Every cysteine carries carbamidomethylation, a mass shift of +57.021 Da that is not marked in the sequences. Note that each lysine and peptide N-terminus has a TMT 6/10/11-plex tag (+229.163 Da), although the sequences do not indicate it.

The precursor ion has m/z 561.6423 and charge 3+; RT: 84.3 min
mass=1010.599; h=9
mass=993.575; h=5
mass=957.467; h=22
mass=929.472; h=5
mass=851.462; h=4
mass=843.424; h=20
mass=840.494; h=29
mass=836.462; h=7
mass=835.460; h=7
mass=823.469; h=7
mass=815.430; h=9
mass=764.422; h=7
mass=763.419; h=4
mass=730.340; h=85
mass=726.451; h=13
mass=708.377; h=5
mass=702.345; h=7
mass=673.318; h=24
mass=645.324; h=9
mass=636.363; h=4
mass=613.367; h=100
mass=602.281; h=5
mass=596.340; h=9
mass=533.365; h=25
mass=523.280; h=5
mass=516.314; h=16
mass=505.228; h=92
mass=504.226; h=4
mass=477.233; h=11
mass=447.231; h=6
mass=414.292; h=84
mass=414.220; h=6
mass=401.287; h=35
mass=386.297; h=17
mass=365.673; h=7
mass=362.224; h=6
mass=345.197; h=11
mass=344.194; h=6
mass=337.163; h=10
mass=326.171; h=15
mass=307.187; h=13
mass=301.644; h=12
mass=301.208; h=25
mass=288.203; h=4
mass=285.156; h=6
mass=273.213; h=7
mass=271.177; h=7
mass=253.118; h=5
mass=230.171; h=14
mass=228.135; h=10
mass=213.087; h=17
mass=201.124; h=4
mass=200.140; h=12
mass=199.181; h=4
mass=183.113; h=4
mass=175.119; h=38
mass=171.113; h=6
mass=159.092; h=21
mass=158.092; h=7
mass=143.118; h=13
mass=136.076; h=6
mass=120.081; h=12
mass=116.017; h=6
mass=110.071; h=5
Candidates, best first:
1. DCPAGLNLPDLLR, confident, 99%
Mods: only the fixed ones | Precursor error: +1.6 ppm | Share of listed intensity explained: 68% | Cleavages seen: 12 of 12 | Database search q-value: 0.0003 | Protein match: Thiamine biosynthesis protein ThiS (Synpcc7942_1058, Q31PD1) | Protein positions: 15-27 | Species: Synechococcus elongatus | Observed mass: 1681.905 Da
Assigned peaks:
- y1, 175.119
- y2, 288.203
- y3, 401.287
- y4, 516.314
- y5, 613.367
- y5^2, 307.187
- y6, 726.451
- y7, 840.494
- y9, 1010.599
- b1, 345.197
- b2, 505.228
- b3, 602.281
- b4, 673.318
- b5, 730.340
- b6, 843.424
- b7, 957.467
- y1-17, 158.092
- y2-17, 271.177
- y5-17, 596.340
- y7-17, 823.469
- y9-17, 993.575
- a2, 477.233
- a4, 645.324
- a5, 702.345
- a6, 815.430
- a7, 929.472
- internal-GL-28, 143.118
- internal-GL, 171.113
- internal-LN-28, 200.140
- internal-PD, 213.087
- internal-LN, 228.135
- internal-GLN, 285.156
- internal-LPD, 326.171
- whole tag, 230.171

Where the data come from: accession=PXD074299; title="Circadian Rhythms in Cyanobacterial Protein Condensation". Sample origin: Synechococcus elongatus PCC 7942 = FACHB-805. Conditions of this sample: strain: PCC 7942; time: dawn; extract: insoluble pellet fraction. Protease used: trypsin. Fragmentation was carried out by HCD, with Orbitrap Fusion Lumos as the instrument.